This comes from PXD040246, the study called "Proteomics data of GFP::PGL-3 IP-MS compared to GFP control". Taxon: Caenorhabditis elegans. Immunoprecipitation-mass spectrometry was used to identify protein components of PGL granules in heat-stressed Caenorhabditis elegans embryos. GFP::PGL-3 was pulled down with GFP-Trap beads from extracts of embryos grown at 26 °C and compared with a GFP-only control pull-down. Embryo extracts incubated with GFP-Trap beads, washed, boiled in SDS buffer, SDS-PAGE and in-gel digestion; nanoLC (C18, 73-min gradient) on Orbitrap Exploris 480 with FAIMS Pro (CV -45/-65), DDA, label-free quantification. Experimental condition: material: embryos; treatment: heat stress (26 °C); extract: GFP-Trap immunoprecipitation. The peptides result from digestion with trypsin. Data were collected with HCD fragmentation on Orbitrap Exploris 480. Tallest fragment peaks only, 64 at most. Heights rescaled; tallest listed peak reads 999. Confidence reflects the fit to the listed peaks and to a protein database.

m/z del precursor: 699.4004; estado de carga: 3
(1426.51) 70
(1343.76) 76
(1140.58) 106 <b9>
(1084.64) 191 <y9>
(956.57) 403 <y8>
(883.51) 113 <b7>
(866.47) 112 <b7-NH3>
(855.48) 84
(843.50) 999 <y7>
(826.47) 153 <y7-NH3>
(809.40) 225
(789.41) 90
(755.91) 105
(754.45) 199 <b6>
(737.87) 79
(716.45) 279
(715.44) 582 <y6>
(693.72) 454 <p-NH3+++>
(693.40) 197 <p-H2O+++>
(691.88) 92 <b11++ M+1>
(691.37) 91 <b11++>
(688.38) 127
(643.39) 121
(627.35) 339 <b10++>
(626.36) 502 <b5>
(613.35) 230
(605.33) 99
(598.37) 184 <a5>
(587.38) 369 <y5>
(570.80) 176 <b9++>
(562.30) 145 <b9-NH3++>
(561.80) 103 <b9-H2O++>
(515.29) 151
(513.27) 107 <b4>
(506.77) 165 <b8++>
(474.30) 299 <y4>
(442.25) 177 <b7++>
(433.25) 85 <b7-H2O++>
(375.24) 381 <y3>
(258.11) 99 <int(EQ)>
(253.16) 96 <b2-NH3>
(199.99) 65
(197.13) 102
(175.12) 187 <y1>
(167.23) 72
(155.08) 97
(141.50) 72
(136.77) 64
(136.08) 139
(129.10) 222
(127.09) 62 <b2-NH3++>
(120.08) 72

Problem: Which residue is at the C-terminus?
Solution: The residue is arginine (R).

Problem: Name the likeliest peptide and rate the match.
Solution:
#1 LRDQLKEEQIQQLVSLR, very high

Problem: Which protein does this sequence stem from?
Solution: HoloCentric chromosome binding Protein (hcp-2, Q22257), residues 625 to 641.

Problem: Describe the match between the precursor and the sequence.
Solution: By calculation the m/z is 699.3989, which means an error of +2.1 ppm.

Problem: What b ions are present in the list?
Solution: b4, b5, b6, b7, b8, b9, b10 and b11.